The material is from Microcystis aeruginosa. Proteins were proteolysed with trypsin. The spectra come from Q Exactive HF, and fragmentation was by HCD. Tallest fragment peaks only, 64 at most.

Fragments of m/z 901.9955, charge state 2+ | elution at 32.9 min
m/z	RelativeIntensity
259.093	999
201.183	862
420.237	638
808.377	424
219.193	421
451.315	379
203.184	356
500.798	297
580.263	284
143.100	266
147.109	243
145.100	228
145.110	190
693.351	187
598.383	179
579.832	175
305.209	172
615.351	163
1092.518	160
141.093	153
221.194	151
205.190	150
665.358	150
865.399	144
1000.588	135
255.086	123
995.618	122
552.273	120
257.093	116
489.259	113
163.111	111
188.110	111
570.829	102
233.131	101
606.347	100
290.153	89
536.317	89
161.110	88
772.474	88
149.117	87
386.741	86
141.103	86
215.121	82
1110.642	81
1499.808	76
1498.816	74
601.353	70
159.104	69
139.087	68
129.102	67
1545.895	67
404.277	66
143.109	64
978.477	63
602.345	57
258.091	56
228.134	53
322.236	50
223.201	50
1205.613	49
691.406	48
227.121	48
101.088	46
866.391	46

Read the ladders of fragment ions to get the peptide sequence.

For the precursor at m/z 901.9955 in charge state 2+, the neutral mass is 1801.976 Da.

Reading from the C-terminal end, the y series starts at water plus a proton (19.018):
y1 451.315: +432.297 = K(+304.21)
y2 598.383: +147.068 = F
y(n) 995.618: +397.235 = a stretch that the mass alone does not identify
y(n) 1110.642: +115.024 = maybe D
Intact peptide (MH+) less the final y ion: 692.34 = a stretch that the mass alone does not identify

b series, N-terminal residue first, counted from a proton (1.007):
b1 420.237: +419.230 = D with the terminal +304.21
b2 580.263: +160.026 = C(+57.02)
b3 693.351: +113.088 = L/I
b4 808.377: +115.026 = maybe D
b5 865.399: +57.022 = G
b6 978.477: +113.078 = L/I
b7 1092.518: +114.041 = N
b8 1205.613: +113.095 = L/I
(MH+ - H2O) less the final b ion: 579.36 = a gap, perhaps F + K(+304.21)

So far the sequence reads [iTRAQ8plex]-DC[Carbamidomethyl]L(115.026 Da)GLNLFK[iTRAQ8plex], with masses in place of the unread parts. Each L may be isoleucine.

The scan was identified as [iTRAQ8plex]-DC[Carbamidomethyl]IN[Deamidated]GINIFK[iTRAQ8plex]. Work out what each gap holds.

115.026 Da is N[Deamidated], whose residues add up to 115.027.
Peptide mass: 1801.986 Da (calculated).

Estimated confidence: 99%
Assigned peaks: 420.237 [b1], 808.377 [b4], 451.315 [y1], 580.263 [b2], 693.351 [b3], 598.383 [y2], 305.209 [tag ion], 1092.518 [b7], 665.358 [a3], 865.399 [b5], 995.618 [y6], 552.273 [a2], 1110.642 [y7], 978.477 [b6], 1205.613 [b8]